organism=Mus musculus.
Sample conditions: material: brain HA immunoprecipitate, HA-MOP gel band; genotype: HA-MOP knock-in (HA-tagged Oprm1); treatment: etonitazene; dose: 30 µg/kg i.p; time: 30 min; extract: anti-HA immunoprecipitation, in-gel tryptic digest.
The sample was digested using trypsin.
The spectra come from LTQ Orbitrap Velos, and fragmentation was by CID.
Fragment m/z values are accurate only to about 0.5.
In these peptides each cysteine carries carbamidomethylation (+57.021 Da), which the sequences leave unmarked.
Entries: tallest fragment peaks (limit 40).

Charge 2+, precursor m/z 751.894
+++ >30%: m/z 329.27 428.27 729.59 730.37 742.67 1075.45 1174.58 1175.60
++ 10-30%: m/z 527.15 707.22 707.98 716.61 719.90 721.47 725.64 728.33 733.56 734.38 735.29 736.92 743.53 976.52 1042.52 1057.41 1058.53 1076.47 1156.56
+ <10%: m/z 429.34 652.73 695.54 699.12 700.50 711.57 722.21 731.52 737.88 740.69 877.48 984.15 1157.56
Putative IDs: {"SSQSASSLEVVVPGR": "90%"}
PTMs: none
Molecular formula: C62H107N19O24
Intensity explained: 53%
Bond coverage: 5 of 14
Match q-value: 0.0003
Source protein: Breast cancer anti-estrogen resistance protein 1 (Bcar1, Q61140)
Organism: Mus musculus
Residues whose order the peaks leave open: S1-A5, S6-E9, P13-R15
Marked peaks: 329.27 y3 | 428.27 y4 | 527.15 y5 | 1042.52 y10 | 877.48 b9 | 976.52 b10 | 1075.45 b11 | 1174.58 b12 | 1057.41 b11-H2O | 1156.56 b12-H2O | 742.67 precursor-H2O^2 | 429.34 y4 isotope | 1058.53 b11-H2O isotope | 1076.47 b11 isotope | 1175.60 b12 isotope